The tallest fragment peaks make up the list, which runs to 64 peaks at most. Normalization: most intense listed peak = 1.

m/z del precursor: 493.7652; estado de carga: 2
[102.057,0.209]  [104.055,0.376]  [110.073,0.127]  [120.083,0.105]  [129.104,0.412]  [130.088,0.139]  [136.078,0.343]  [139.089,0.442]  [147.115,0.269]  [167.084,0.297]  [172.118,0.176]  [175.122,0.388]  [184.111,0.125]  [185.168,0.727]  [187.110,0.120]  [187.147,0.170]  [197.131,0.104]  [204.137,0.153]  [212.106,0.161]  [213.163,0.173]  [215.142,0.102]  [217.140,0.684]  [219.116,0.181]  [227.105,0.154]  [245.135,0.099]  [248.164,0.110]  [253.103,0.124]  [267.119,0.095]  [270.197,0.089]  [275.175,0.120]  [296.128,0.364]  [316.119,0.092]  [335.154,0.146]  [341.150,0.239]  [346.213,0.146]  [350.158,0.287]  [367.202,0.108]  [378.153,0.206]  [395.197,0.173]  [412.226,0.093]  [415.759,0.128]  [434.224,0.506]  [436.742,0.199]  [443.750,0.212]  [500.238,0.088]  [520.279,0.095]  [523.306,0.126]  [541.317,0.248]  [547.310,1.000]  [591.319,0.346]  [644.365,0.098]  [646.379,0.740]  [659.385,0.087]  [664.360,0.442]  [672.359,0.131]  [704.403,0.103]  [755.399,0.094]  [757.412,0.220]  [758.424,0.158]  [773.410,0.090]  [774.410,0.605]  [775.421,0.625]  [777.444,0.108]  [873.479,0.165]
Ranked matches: {"(cam)-GPEVIVC(cam)R": "80%"}
Marked peaks:
Imm-E: 102.057
y1+: 175.122
a2+: 184.111
b2+: 212.106
y2+: 335.154
b3+: 341.150
y3+: 434.224
y7++: 436.742
y4+: 547.310
y5+: 646.379
y6-H2O+: 757.412
y6+: 775.421

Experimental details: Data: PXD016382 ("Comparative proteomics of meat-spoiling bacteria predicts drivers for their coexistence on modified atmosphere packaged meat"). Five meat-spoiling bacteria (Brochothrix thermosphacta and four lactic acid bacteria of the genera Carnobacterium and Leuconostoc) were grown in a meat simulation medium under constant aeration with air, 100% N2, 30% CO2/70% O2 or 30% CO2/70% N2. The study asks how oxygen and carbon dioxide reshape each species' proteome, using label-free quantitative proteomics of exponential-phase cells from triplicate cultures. Recorded for this sample: material: bacterial cells; medium: meat simulation medium; time: exponential growth phase. Enzyme: trypsin. Recorded with HCD fragmentation (instrument: Q Exactive HF-X).